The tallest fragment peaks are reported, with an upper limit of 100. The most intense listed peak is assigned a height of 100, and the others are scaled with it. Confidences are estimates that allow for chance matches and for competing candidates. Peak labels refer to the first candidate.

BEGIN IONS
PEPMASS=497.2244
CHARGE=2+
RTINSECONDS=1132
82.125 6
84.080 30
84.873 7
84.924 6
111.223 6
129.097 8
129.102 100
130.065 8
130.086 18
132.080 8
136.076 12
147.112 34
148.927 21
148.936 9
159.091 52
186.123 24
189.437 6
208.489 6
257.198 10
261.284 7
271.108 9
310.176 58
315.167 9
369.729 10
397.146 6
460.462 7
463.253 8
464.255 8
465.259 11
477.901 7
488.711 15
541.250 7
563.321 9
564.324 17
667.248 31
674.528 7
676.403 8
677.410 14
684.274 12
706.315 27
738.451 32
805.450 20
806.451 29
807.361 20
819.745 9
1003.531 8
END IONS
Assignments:
y1 147.112
y2 310.176
y6 706.315
y7 807.361
b6 684.274
y1-H2O 129.102
y1-NH3 130.086
prec-NH3^2 488.711
int GHSD 397.146
immonium K-NH3 84.080
immonium Y 136.076
immonium W 159.091
Top candidate: WTGHSDYK - 0.98
PTMs: none
Formula: C45H60N12O14
Calculated monoisotopic mass: 992.4352 Da
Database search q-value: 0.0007
Observed mass: 992.434 Da
Residues the ladder does not order: G3-D6

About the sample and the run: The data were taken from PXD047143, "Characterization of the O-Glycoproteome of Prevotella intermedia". The sample originates from Prevotella intermedia ATCC 25611 = DSM 20706. Sample details: strain: ATCC 25611. The digest was prepared with trypsin. Spectra were acquired on Orbitrap Fusion Lumos.